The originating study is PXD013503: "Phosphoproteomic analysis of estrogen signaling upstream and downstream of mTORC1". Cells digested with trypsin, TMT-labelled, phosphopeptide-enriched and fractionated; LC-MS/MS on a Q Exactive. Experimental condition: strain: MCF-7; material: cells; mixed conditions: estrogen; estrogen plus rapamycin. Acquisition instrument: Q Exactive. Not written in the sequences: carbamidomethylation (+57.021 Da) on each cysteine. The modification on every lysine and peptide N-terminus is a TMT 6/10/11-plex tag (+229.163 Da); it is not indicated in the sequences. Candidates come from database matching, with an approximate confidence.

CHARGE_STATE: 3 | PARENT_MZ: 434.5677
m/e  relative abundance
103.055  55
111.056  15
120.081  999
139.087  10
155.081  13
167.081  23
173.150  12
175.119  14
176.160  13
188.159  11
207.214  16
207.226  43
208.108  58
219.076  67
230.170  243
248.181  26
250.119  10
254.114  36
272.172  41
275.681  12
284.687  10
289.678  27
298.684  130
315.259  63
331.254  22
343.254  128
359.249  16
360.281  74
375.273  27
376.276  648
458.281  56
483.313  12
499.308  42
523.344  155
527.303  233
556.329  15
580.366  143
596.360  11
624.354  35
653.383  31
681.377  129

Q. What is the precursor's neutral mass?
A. Neutral mass = 3 × (m/z − 1.00728) = 1300.681 Da.

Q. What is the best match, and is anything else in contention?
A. IDS(+79.97)PGFK 99%

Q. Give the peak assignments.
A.
y1	376.276
y2	523.344
y3	580.366
b1	343.254
b2	458.281
y1-NH3	359.249
b3-H3PO4	527.303
b4-H3PO4	624.354
b5-H3PO4	681.377
a1	315.259
int PG	155.081
immonium F	120.081
intact tag	230.170

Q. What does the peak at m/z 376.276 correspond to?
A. m/z 376.276 represents y1, namely the last residue (K), charge 1+.

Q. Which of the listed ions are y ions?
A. y1, y2 and y3.